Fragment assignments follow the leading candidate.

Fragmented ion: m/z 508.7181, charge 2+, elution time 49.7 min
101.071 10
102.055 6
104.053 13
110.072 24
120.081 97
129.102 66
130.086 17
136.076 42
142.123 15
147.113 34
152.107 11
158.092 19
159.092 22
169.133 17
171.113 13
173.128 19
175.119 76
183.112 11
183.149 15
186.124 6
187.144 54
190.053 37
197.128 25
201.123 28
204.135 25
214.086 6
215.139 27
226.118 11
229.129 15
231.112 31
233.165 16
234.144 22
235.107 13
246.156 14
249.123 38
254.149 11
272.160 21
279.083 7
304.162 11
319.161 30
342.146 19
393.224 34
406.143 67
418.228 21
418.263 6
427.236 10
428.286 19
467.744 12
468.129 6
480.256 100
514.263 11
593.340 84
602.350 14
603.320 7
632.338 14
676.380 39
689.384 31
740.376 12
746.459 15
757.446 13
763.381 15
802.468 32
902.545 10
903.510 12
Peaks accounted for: {"147.11": "y_1", "234.14": "y_2", "418.26": "y_4", "190.05": "b_1", "468.13": "b_3", "129.10": "y_1-H2O", "130.09": "y_1-NH3", "201.12": "y_4-NH3 2+", "763.38": "y_7-CH4SO", "104.05": "Imm-M"}
Assignment: (+42.01)-M(+15.99)MM(+15.99)MALSK, probability 55%; else (+42.01)-M(+15.99)M(+15.99)MMALSK, probability 25%; else (+42.01)-M(+15.99)MMM(+15.99)ALSK, probability 5%; else something else, probability 15%
Protein's organism: Homo sapiens
Observed mass: 1015.422 Da
Looks chimeric with: EFM(+15.99)LSFAR/2 at m/z 508.75, with y_1 175.12, y_2 246.16, y_3 393.22, y_4 480.26, y_5 593.34, y_6 740.38

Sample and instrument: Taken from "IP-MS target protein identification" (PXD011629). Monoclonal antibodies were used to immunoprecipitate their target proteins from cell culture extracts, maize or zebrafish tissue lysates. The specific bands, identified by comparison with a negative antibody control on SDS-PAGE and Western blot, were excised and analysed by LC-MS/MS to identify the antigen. Experimental condition: material: SDS-PAGE gel band of immunoprecipitate; treatment: immunoprecipitation with monoclonal antibody; extract: antibody pull-down, in-gel digest. Peptides were produced with trypsin as the protease. Fragmentation by HCD.